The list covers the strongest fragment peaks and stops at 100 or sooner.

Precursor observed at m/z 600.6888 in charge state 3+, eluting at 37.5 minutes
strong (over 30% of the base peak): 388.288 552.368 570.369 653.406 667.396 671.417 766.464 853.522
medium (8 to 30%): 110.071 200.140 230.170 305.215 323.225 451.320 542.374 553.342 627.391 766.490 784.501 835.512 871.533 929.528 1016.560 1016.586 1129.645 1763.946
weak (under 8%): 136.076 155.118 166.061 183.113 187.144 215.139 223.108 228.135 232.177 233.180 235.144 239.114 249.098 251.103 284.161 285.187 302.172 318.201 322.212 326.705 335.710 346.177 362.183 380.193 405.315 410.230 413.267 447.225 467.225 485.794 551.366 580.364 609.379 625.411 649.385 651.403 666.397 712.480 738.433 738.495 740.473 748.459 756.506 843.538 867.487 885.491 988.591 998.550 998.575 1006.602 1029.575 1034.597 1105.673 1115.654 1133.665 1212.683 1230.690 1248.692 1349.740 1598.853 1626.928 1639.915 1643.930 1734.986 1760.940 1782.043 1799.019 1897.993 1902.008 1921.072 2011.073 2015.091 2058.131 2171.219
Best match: K[+304.2071]HTLSYVDTK[+304.2071] (secure, 98%)
Modifications: a TMTpro tag on K1 and a TMTpro tag on K10 | Molecular formula: C69[13C]14H136N16[15N]4O23 | Precursor mass error: +0.4 ppm | Cleavages seen: 8 of 9 | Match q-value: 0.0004 | From protein: Succinate dehydrogenase [ubiquinone] flavoprotein subunit, mitochondrial (Sdha, Q920L2) | Position in protein: 616-625 | Taxon: Rattus norvegicus
Assigned peaks:
570.369	b2
671.417	b3
667.396	y3
653.406	b3-H2O
552.368	y2
853.522	b5-H2O
766.464	y4
1016.560	y6
305.215	intact tag
451.320	y1
542.374	a2
110.071	H immonium
929.528	y5
871.533	b5
1016.586	b6-H2O
553.342	b2-NH3
1129.645	y7
784.501	b4
766.490	b4-H2O
136.076	Y immonium
187.144	internal TL-CO
1034.597	b6
1006.602	a6
1230.690	y8
1248.692	b8
284.161	internal TLS-H2O
756.506	a4
215.139	internal TL
239.114	internal HT
223.108	internal SY-CO
998.550	y6-H2O
1105.673	a7
649.385	y3-H2O
405.315	a1
251.103	internal SY
302.172	internal TLS
843.538	a5
1133.665	b7
1115.654	b7-H2O
748.459	y4-H2O
1212.683	y8-H2O
1349.740	b9

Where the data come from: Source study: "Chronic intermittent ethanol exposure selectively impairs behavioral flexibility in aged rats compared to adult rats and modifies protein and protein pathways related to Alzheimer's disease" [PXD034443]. The sample was prepared from Rattus norvegicus. Recorded for this sample: material: hippocampus; time: young adult (8 weeks old at start); tmt mix: ethanol gavage and water gavage rats; fraction: 4. Proteolysis: trypsin. Data acquired on Q Exactive HF.